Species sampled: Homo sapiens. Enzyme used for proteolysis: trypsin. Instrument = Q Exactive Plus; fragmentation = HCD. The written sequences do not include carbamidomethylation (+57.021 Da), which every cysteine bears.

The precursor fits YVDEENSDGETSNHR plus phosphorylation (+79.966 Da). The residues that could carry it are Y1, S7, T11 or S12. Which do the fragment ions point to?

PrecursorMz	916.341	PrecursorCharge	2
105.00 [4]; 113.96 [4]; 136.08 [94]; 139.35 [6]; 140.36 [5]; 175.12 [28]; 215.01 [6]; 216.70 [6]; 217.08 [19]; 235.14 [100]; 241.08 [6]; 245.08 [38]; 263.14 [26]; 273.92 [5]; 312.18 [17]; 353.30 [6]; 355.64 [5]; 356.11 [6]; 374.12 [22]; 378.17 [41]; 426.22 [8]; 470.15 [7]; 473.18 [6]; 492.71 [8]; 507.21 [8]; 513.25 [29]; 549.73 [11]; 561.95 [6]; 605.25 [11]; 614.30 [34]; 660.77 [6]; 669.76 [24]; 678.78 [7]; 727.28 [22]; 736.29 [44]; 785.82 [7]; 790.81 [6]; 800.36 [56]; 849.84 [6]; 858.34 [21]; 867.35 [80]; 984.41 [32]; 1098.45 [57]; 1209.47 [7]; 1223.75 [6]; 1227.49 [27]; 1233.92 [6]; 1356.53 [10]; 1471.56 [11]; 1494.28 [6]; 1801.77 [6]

Localization to S7 is in line with y5 at 614.30 and y7 at 800.36; localization to T11 is not. Fits S7, not S12: y4 at 513.25, y5 at 614.30 and y7 at 800.36. S7 fits b2 at 263.14, b3 at 378.17 and b4 at 507.21; the alternative, Y1, fails to. The answer is S7, corresponding to YVDEENS[Phospho]DGETSNHR.

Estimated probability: 99%
Fragment assignments: 235.14 (a2), 136.08 (immonium Y), 867.35 (precursor-H3PO4²⁺), 1098.45 (y10-H3PO4), 800.36 (y7), 736.29 (y13-H3PO4²⁺), 378.17 (b3), 245.08 (internal-DE), 614.30 (y5), 984.41 (y9-H3PO4), 513.25 (y4), 175.12 (y1), 1227.49 (y11-H3PO4), 263.14 (b2), 374.12 (internal-DEE), 217.08 (internal-DE-CO), 312.18 (y2), 1471.56 (y13-H3PO4), 549.73 (y10-H3PO4²⁺), 1356.53 (y12-H3PO4), 426.22 (y3), 492.71 (y9-H3PO4²⁺), 507.21 (b4), 785.82 (y14-H3PO4²⁺), 678.78 (y12-H3PO4²⁺)